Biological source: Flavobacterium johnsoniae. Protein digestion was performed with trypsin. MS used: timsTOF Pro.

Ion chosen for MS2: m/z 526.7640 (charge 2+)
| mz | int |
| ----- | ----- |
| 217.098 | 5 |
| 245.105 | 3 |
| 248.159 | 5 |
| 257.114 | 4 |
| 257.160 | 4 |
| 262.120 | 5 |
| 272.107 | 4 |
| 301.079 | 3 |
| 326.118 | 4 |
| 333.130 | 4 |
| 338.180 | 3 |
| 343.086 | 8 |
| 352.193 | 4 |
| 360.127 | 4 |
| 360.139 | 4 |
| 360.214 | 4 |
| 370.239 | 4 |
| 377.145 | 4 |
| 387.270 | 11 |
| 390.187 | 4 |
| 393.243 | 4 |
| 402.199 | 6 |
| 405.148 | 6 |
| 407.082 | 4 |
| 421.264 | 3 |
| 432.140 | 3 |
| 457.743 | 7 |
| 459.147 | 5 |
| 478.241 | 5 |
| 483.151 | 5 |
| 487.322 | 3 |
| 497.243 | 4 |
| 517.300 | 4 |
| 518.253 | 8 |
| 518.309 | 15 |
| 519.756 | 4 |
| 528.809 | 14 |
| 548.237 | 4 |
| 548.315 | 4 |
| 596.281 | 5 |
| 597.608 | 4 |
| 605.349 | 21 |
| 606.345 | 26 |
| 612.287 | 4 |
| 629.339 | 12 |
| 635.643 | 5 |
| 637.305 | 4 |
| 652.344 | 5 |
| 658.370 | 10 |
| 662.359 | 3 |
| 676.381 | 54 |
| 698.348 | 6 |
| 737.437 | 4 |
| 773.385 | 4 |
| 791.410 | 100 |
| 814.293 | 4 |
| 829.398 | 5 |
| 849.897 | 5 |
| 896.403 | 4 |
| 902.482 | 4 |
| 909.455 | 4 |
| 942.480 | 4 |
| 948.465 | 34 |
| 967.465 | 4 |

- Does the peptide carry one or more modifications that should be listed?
  No.

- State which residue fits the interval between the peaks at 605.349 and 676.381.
  For a gap of 71.032, the match is alanine (A), with residue mass 71.037.

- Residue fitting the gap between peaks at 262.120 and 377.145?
  Observed difference: 115.025. Matching residue: aspartate (D). Residue mass: 115.027.

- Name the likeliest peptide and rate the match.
  NFDASMLVR
Probability: 99%
Close rivals: none close

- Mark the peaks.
  791.410: y7 | 676.381: y6 | 605.349: y5 | 518.309: y4 | 387.270: y3 | 658.370: y6-H2O | 518.253: precursor-NH3^2 | 262.120: b2 | 773.385: y7-H2O | 257.160: y2-NH3 | 377.145: b3 | 370.239: y3-NH3

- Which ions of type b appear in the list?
  b2 and b3.

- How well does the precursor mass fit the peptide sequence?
  Theoretical m/z 526.7633; mass error +1.3 ppm.

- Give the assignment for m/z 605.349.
  m/z 605.349 represents y5, namely the last 5 residues (SMLVR), charge 1+.

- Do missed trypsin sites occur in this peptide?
  None.